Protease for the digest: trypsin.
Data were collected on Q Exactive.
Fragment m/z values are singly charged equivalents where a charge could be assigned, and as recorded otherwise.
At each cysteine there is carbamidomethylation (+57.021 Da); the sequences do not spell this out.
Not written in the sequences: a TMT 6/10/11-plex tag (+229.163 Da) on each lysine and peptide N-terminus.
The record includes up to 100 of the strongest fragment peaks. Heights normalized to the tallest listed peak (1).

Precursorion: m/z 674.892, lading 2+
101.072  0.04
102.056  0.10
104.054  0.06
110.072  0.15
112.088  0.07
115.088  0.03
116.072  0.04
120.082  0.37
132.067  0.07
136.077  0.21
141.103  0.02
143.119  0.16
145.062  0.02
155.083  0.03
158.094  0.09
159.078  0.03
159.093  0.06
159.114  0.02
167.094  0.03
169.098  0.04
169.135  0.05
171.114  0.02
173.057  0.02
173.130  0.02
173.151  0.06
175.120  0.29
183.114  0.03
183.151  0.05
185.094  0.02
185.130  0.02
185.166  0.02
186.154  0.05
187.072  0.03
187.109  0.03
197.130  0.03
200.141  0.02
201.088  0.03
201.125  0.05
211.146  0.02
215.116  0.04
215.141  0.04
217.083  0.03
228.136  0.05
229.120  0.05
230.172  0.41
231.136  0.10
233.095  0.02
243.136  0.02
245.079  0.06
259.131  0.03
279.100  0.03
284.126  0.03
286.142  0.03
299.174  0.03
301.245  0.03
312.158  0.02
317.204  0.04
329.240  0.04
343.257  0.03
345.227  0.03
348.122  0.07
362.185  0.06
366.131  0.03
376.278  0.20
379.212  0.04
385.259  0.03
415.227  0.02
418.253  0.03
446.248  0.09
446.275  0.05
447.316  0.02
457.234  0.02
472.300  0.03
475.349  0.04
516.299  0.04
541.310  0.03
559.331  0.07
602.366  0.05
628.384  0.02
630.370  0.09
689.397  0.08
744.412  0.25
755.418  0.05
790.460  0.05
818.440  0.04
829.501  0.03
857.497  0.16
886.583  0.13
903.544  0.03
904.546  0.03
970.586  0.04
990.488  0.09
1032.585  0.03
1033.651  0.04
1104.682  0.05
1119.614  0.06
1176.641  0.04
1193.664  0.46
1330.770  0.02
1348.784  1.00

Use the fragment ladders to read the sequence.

The precursor at m/z 674.892, charge 2+, has a neutral mass of 1347.769 Da.

y ions read from the C-terminal end; the starting point is water plus a proton (19.018):
y1 175.120: +156.102 = R
y3 379.212: +204.092 = maybe F + G; order not shown
y 790.460: +411.248 = an unread stretch
y 903.544: +113.084 = L/I
y 1032.585: +129.041 = E
Step from the last y ion to MH+: 316.19 = S with the terminal +229.16

b series (read from the N-terminus; start 1.007, a proton):
b1 317.204: +316.197 = S with the terminal +229.16
b2 446.248: +129.044 = E
b3 559.331: +113.083 = L/I
b4 630.370: +71.039 = A
b5 744.412: +114.042 = N
b6 857.497: +113.085 = L/I
b7 970.586: +113.089 = L/I
From: last b ion; to: whole peptide (MH+ - H2O); difference: 360.18 = an unread stretch

Sequence with mass gaps: SELANLL<gap 204.092>R. Leu and Ile weigh the same, so both are written L.

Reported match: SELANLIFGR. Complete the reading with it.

204.092 Da is FG, whose residues add up to 204.090.
Total: 1347.771 Da calculated, 1347.769 Da from the precursor.

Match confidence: 0.99
Assigned peaks: 102.056 immonium E, 112.088 immonium R-NH3, 120.082 immonium F, 158.094 y1-NH3, 175.120 y1, 215.116 y2-NH3, 230.172 intact tag, 299.174 int(LAN), 317.204 b1, 362.185 y3-NH3, 379.212 y3, 418.253 a2, 446.248 b2, 559.331 b3, 630.370 b4, 744.412 b5, 790.460 y7, 829.501 a6, 857.497 b6, 903.544 y8, 904.546 y8 iso1, 970.586 b7, 1032.585 y9, 1348.784 precursor